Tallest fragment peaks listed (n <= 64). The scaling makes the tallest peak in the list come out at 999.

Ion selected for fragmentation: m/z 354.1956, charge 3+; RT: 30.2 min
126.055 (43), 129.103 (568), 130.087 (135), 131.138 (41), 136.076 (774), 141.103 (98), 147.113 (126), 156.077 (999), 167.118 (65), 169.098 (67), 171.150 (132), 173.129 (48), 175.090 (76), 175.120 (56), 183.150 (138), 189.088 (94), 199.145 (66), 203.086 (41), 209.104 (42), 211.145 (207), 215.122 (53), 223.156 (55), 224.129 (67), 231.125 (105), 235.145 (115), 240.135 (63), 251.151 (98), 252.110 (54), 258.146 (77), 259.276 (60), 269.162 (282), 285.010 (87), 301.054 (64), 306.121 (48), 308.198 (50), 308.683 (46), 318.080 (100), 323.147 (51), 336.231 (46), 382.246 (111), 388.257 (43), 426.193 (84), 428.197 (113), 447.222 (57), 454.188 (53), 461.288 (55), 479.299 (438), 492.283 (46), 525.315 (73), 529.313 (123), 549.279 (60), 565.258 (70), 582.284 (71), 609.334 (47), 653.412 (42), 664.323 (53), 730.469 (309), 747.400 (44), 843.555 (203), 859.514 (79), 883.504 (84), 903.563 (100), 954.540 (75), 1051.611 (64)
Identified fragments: 156.077: y1; 251.151: y2-18; 269.162: y2; 308.683: y5^2; 323.147: ANH internal; 382.246: y3; 428.197: b4-17; 454.188: MANH internal; 461.288: y4-18; 479.299: y4; 565.258: b5-17; 582.284: b5
Best hit: KMANHPLLH (0.99)
Molecular formula: C47H77N15O11S; Precursor error: +0.2 ppm; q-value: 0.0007

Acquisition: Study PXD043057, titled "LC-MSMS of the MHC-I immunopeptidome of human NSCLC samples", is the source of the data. In terms of species, the sample is from Homo sapiens. The sample: material: lung tumor tissue; clinical group: non-small cell lung carcinoma; extract: MHC class I immunoprecipitation (W6/32), eluted peptides. The peptides went into the measurement without being digested by a protease. Which instrument? orbitrap.